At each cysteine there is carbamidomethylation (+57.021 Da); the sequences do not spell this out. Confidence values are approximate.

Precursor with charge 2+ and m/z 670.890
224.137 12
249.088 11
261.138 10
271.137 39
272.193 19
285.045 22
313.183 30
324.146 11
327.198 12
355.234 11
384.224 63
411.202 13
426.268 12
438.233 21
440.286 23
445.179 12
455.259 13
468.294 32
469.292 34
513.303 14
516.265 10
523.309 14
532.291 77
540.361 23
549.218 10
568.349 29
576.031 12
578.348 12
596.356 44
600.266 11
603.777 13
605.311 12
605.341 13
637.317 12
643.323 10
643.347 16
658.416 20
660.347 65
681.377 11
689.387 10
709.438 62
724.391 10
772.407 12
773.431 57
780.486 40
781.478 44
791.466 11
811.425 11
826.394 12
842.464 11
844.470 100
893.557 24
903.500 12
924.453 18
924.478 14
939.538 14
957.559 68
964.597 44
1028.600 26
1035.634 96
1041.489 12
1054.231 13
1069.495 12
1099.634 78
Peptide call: IQAALALQPLM[+15.9949]R (prob. 0.99)
Molecular formula: C59H105N17O16S
Calculated monoisotopic mass: 1339.7646 Da
Share of listed intensity explained: 55%
Backbone bonds with an ion: 7 of 11
Stretches of unproven order: I1-Q2, P9-R12
Assignments: 532.291 = y4 | 660.347 = y5 | 773.431 = y6 | 844.470 = y7 | 957.559 = y8 | 1028.600 = y9 | 1099.634 = y10 | 313.183 = b3 | 384.224 = b4 | 568.349 = b6 | 468.294 = y4-CH4SO | 643.323 = y5-NH3 | 709.438 = y6-CH4SO | 893.557 = y8-CH4SO | 964.597 = y9-CH4SO | 1035.634 = y10-CH4SO | 224.137 = b2-H2O | 791.466 = b8-H2O | 426.268 = int. LALQ

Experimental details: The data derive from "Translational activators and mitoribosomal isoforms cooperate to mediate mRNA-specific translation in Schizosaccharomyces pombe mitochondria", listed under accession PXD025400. This one is from Schizosaccharomyces pombe 927. Conditions of this sample: material: mitochondria; extract: anti-cMyc immunoprecipitate. Peptides were produced with trypsin as the protease. Instrument: timsTOF Pro.